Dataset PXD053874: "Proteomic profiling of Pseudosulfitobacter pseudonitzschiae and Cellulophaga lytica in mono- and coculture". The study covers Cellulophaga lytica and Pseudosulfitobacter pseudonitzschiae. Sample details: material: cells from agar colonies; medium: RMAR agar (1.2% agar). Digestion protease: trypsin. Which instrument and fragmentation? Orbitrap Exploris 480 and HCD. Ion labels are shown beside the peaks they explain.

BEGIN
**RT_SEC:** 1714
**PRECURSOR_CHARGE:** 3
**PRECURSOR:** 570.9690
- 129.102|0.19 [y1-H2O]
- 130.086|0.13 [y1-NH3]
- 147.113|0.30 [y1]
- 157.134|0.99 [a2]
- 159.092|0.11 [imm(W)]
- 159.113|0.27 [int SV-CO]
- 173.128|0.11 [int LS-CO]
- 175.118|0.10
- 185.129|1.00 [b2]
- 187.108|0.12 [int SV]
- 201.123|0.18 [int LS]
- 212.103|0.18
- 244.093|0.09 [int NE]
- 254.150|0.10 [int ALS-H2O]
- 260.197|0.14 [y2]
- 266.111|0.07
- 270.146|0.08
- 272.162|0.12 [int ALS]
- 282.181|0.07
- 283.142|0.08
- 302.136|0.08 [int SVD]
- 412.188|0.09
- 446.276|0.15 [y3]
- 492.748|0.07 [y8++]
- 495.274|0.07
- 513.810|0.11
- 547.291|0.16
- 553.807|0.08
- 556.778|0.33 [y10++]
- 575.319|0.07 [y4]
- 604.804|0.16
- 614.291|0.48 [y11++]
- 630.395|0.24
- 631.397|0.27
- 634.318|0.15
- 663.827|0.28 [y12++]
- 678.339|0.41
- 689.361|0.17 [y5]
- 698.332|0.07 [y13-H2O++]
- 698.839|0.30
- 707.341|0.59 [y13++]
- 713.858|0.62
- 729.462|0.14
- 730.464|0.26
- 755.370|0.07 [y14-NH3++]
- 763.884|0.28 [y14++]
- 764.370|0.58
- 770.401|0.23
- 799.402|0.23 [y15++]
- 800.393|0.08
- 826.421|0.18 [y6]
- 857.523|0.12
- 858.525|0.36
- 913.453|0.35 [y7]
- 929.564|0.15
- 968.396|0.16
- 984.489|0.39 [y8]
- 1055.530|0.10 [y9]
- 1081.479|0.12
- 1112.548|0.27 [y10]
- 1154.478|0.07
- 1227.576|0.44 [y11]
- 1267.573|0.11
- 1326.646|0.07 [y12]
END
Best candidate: IALSVDGAASHNEWIK, 0.99
Mods: none; Elemental formula: C76H119N21O24; Precursor error: +6.7 ppm; Intensity explained: 60%; Cleavages seen: 15 of 15; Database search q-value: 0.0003; From protein: Peroxidase (Celly_1157, F0RFN7); Location: 68-83; Cleavage: one end was not made by the enzyme